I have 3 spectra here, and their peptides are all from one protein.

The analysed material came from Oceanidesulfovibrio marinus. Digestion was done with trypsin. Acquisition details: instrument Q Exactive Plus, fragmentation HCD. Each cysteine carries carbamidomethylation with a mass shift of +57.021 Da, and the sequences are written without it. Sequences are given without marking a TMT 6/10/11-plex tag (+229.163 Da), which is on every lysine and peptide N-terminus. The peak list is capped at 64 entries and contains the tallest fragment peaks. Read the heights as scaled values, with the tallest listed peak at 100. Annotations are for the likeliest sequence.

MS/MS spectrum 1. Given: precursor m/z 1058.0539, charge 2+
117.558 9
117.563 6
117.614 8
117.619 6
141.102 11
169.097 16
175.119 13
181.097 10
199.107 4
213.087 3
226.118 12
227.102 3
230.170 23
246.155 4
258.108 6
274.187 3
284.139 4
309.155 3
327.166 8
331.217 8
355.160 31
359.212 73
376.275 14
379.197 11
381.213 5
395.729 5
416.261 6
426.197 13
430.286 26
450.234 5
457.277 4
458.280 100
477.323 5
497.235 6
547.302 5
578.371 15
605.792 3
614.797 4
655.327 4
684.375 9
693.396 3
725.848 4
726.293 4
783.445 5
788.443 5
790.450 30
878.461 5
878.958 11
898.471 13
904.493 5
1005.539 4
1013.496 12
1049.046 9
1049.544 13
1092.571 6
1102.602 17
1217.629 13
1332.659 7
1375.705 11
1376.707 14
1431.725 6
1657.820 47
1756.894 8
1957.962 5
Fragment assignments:
458.280 b2
359.212 b1
1657.820 y15
430.286 a2
230.170 intact tag
1102.602 y10
898.471 b6
1049.544 p-NH3++
175.119 y1
1217.629 y11
1013.496 b7
684.375 b4
1049.046 p-H2O++
331.217 a1
1332.659 y12
1431.725 y13
416.261 y4
547.302 y5
788.443 y7
783.445 b5
199.107 int(PE-CO)
246.155 y2
227.102 int(PE)
Likeliest peptide: EVPEVDDNTVQIMGIAR, probability 0.99

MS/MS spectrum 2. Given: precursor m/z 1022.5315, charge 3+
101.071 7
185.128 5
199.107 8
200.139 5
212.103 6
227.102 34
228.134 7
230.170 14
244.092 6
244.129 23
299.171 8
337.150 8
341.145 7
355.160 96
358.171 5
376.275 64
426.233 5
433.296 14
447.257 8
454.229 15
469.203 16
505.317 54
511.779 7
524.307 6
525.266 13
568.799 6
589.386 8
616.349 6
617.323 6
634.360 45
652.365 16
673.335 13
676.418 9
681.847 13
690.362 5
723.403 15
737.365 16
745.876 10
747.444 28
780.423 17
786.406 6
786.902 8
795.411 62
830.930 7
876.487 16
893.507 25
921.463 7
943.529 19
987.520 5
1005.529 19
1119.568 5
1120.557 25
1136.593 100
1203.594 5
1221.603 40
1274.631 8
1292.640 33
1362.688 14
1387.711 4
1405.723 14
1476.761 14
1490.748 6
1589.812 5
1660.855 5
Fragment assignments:
1136.593 b8
355.160 int(PEQ)
376.275 y1
505.317 y2
634.360 y3
1221.603 y8
227.102 int(PE)
1292.640 y9
747.444 y4
893.507 b6
1120.557 y7
1005.529 y6
780.423 b5
876.487 y5
652.365 b3
469.203 int(NPEQ)
454.229 int(LENP)
723.403 b4
230.170 intact tag
1362.688 b10
1405.723 y10
1476.761 y11
525.266 int(PEQVA)
337.150 int(PEQ-H2O)
199.107 int(PE-CO)
299.171 int(QVA)
1274.631 y9-H2O
228.134 int(QV)
341.145 int(ENP)
101.071 imm Q
1490.748 b11
244.092 int(EN)
524.307 b2
212.103 int(NP)
616.349 y3-H2O
1589.812 b12
200.139 int(QV-CO)
987.520 y6-H2O
1203.594 y8-H2O
185.128 int(AL)
1119.568 b8-NH3
1660.855 b13
1387.711 y10-H2O
Likeliest peptide: FFQAGLENPEQVALATDEELEEK, probability 0.99

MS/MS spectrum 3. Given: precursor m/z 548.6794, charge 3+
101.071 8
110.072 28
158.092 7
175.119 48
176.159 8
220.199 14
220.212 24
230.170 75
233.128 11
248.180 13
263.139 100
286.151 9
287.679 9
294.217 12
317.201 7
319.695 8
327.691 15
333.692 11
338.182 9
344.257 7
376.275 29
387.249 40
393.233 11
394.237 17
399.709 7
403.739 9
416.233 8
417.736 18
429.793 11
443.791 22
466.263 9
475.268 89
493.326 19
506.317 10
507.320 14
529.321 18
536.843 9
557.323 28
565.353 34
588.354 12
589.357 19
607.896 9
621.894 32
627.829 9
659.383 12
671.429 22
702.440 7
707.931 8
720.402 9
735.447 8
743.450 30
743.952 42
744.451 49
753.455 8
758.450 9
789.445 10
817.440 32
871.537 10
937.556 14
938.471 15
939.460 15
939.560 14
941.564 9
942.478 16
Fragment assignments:
230.170 intact tag
175.119 y1
387.249 b3++
565.353 b7++
621.894 b8++
671.429 b9++
443.791 b4++
493.326 b5++
659.383 y6
294.217 b1++
871.537 y8
758.450 y7
286.151 y2-NH3
536.843 b6++
101.071 imm Q
158.092 y1-NH3
Likeliest peptide: KGEIVSGIVQR, probability 0.99

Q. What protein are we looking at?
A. Transcription termination/antitermination protein NusA (nusA, A0A6P1ZGN3).

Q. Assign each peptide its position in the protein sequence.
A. KGEIVSGIVQR (134-144), EVPEVDDNTVQIMGIAR (211-227), FFQAGLENPEQVALATDEELEEK (367-389).

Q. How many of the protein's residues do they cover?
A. 51 of 459 amino acid residues (11%).